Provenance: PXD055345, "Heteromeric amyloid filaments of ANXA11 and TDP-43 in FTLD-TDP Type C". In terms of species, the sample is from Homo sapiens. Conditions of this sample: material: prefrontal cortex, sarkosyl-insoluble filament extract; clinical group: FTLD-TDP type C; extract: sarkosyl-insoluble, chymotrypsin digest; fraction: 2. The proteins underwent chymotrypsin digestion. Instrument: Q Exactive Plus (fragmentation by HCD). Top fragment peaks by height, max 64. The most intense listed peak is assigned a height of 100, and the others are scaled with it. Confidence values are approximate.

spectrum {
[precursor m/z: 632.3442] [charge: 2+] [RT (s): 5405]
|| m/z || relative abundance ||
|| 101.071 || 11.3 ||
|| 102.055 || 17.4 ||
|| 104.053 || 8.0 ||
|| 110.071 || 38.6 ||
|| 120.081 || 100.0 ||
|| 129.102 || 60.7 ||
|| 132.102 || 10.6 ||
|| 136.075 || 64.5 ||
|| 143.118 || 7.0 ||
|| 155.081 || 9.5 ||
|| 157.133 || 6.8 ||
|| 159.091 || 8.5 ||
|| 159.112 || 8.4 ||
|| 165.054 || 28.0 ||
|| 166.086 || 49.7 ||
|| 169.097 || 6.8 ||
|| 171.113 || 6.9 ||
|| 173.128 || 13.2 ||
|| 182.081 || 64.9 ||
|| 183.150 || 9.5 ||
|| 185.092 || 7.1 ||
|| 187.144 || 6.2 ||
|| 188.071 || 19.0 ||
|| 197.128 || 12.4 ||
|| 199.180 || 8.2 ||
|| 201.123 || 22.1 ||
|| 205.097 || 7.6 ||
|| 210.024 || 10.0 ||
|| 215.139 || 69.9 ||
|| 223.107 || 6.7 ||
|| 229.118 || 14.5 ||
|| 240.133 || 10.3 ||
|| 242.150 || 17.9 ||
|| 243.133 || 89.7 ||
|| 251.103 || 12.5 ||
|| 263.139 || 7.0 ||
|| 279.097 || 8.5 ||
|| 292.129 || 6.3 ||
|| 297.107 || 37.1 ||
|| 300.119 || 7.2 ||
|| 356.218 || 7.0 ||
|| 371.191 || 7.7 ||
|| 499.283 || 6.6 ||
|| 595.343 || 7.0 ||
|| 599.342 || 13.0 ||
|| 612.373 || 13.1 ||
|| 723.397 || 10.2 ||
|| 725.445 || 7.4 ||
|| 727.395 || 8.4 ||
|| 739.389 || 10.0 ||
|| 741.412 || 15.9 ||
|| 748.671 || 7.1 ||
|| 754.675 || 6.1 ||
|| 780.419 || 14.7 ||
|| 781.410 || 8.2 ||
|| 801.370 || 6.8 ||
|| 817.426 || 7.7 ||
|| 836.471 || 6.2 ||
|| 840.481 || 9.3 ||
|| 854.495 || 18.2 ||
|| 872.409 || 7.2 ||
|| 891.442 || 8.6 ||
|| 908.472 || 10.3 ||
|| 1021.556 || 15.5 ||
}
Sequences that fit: {"LEIQKELLDY": "99%"}
Monoisotopic mass: 1262.6758 Da
Mass error: -1.6 ppm
Intensity explained: 48%
Protein: Phosphoserine aminotransferase (PSAT1, Q9Y617)
Organism: Homo sapiens
Stretches of unproven order: L1-E2
Peak annotations:
y1 +Y 182.08
y2 +D 297.11
y6 780.42
y7 +Q 908.47
y8 +I 1021.56
b2 +LE 243.13
b3 +I 356.22
b5 +QK 612.37
b6 +E 741.41
b7 +L 854.50
y2-H2O 279.10
y7-NH3 891.44
b5-NH3 595.34
b6-H2O 723.40
a2 215.14
int LD-CO 201.12
int LD 229.12
int IQ 242.15
int EIQ 371.19
imm Q 101.07
imm E 102.06
imm Y 136.08